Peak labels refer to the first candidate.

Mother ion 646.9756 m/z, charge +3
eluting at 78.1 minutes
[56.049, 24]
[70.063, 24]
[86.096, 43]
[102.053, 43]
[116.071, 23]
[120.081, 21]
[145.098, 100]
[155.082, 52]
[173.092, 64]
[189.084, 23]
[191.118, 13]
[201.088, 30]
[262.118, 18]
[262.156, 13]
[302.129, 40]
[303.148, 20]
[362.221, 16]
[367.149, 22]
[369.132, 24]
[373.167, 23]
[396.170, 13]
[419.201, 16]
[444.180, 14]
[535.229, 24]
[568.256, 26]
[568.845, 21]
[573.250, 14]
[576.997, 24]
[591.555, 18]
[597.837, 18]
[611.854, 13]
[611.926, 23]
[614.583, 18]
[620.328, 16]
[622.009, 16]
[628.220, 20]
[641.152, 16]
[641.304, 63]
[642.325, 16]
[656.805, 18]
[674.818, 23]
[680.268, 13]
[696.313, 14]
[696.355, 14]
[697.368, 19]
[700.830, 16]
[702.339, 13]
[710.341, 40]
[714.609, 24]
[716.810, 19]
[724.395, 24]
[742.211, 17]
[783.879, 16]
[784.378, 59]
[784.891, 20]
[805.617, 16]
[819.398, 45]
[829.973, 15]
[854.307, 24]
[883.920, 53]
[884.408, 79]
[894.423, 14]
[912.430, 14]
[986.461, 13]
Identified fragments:
* 262.16 = y2
* 696.36 = y6
* 912.43 = y8
* 674.82 = y12^2
* 710.34 = y13^2
* 783.88 = y14^2
* 819.40 = y15^2
* 883.92 = y16^2
* 173.09 = b2
* 373.17 = b4
* 894.42 = y8-18
* 155.08 = b2-18
* 145.10 = a2
* 641.30 = prec-17^3
* 86.10 = immonium L/I
* 102.05 = immonium E
* 120.08 = immonium F
Best hit: ATEAFATIAESESTFVSR and a sodium ion in place of a proton (+21.982 Da), position not fixed by the fragments
Estimated confidence: 30%
Neutral mass: 1937.905 Da

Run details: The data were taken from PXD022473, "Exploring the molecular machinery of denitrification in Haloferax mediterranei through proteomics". Sample source (organism): Haloferax mediterranei ATCC 33500. The sample: strain: R-4 (ATCC 33500); material: membrane fraction (detergent micelles); genotype: wild type; treatment: anaerobic with 50 mM nitrate (denitrifying); time: 6 days anaerobic incubation; medium: 20% salt water with 0.5% yeast extract; extract: Triton X-100 solubilised membrane proteins; method: reversed-phase peptide LC, positive ESI QTOF, Auto MS/MS. Enzyme: trypsin. Fragmented by CID.